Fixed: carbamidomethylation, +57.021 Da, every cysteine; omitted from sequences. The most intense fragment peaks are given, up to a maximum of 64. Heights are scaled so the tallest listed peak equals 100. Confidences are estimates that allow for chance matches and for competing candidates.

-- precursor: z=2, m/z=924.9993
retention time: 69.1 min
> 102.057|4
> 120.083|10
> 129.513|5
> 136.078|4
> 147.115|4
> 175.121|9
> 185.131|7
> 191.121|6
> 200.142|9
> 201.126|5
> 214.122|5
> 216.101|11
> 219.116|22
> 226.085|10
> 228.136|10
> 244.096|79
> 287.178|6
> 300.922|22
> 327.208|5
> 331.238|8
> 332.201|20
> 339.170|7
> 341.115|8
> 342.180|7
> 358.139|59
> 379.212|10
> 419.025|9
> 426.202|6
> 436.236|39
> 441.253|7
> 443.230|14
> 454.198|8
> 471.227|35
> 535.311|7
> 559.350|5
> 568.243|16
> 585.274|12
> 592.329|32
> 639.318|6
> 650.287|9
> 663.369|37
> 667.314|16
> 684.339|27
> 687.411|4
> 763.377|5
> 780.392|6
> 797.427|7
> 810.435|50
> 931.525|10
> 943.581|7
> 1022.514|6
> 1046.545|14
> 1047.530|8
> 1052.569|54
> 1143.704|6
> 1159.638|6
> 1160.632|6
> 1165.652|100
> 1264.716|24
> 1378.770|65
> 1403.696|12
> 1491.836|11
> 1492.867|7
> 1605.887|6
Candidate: NENINVLELFAGVGGFR - 99%
Calculated mass: 1847.9530 Da
Precursor error: +16.8 ppm
Explained intensity: 81%
Backbone bonds with an ion: 13 of 16
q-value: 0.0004
Protein: Cytosine-specific methyltransferase (sau3AIM, A0A2X0R2F6)
Location: 3-19
Taxon: Brochothrix thermosphacta
Measured neutral mass: 1847.984 Da
Order taken from the database: N1-E2, E8-L9, G15-F16
Fragment assignments: y1 at 175.121; y3 at 379.212; y4 at 436.236; y5 at 535.311; y6 at 592.329; y7 at 663.369; y8 at 810.435; y10 at 1052.569; y11 at 1165.652; y12 at 1264.716; y13 at 1378.770; y14 at 1491.836; y15 at 1605.887; b2 at 244.096; b3 at 358.139; b4 at 471.227; b5 at 585.274; b6 at 684.339; b7 at 797.427; b2-H2O at 226.085; b3-NH3 at 341.115; b4-NH3 at 454.198; b5-NH3 at 568.243; b6-NH3 at 667.314; b7-NH3 at 780.392; a2 at 216.101; a4 at 443.230; int FA-CO at 191.121; int NI-CO at 200.142; int NV at 214.122; int FA at 219.116; int NI at 228.136; int INV at 327.208; int LFA at 332.201; int NIN at 342.180; int NINV at 441.253; immonium E at 102.057; immonium F at 120.083

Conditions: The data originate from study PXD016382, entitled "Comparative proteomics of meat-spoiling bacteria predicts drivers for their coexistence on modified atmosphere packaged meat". Conditions of this sample: material: bacterial cells; medium: meat simulation medium; time: exponential growth phase. Proteolysis: trypsin. The measurements used Q Exactive HF-X as the mass spectrometer and HCD for fragmentation.